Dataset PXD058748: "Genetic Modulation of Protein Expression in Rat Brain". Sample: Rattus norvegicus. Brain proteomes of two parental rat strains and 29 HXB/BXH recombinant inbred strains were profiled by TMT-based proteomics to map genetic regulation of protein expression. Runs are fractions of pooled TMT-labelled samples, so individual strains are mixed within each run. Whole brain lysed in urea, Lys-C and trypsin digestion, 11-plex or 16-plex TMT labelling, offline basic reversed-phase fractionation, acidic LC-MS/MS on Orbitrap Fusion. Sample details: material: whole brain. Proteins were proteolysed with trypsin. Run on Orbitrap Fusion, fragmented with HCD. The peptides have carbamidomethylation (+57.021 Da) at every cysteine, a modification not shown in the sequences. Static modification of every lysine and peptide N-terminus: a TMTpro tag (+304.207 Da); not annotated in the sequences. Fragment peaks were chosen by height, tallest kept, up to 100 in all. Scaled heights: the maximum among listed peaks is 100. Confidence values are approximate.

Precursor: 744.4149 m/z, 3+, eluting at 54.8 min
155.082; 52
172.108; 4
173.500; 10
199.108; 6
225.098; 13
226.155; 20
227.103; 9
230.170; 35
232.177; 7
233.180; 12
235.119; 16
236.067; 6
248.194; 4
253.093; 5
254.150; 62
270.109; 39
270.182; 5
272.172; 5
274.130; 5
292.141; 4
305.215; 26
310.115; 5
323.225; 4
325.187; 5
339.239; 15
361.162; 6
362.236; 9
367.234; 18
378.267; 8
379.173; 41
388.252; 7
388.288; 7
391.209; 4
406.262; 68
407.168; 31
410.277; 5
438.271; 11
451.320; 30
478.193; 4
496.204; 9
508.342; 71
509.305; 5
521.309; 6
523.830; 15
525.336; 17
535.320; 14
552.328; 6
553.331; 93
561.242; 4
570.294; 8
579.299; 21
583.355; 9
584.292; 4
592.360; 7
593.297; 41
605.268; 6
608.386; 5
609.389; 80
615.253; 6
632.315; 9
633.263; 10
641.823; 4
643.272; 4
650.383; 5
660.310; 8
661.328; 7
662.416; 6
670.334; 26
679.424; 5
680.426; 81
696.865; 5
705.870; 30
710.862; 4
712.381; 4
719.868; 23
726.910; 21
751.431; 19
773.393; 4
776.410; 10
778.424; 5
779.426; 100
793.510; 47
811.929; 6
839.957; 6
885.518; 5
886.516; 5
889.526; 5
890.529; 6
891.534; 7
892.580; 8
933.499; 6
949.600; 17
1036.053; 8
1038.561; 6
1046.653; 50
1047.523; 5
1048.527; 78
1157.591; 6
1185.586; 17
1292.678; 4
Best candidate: TFPEPGDHPGVLATGK
Match probability: 0.99
Modified residues: only the fixed ones
Monoisotopic mass: 2230.2243 Da
Precursor error: -0.6 ppm
Bond coverage: 14 of 15
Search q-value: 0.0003
Protein: Uridine-cytidine kinase (Uck1, F7EXY3)
Protein's organism: Rattus norvegicus
Measured neutral mass: 2230.223 Da
Interpreted peaks:
m/z 155.082: int(PG)
m/z 199.108: int(PE-CO)
m/z 225.098: int(DH-CO)
m/z 227.103: int(PE)
m/z 235.119: int(HP)
m/z 253.093: int(DH)
m/z 254.150: int(PGV)
m/z 270.109: int(PGD)
m/z 270.182: int(GVL)
m/z 292.141: int(HPG)
m/z 305.215: tag ion
m/z 310.115: int(GDH)
m/z 367.234: int(PGVL)
m/z 378.267: a1
m/z 388.252: y5-H2O^2
m/z 391.209: int(HPGV)
m/z 406.262: b1
m/z 407.168: int(PGDH)
m/z 438.271: int(PGVLA)
m/z 451.320: y1
m/z 496.204: int(PEPGD)
m/z 508.342: y2
m/z 523.830: y8^2
m/z 525.336: a2
m/z 535.320: b2-H2O
m/z 553.331: b2
m/z 561.242: int(PGDHPG)
m/z 583.355: y9-H2O^2
m/z 584.292: b8-H2O^2
m/z 592.360: y9^2
m/z 593.297: b8^2
m/z 609.389: y3
m/z 633.263: int(PEPGDH)
m/z 641.823: b9^2
m/z 650.383: b3
m/z 661.328: b10-H2O^2
m/z 662.416: y4-H2O
m/z 670.334: b10^2
m/z 680.426: y4
m/z 710.862: b11-H2O^2
m/z 719.868: b11^2
m/z 726.910: y12^2
m/z 751.431: a4
m/z 776.410: b12^2
m/z 779.426: b4
m/z 793.510: y5
m/z 811.929: b13^2
m/z 839.957: y14^2
m/z 892.580: y6
m/z 933.499: b6
m/z 949.600: y7
m/z 1046.653: y8
m/z 1048.527: b7
m/z 1157.591: a8
m/z 1185.586: b8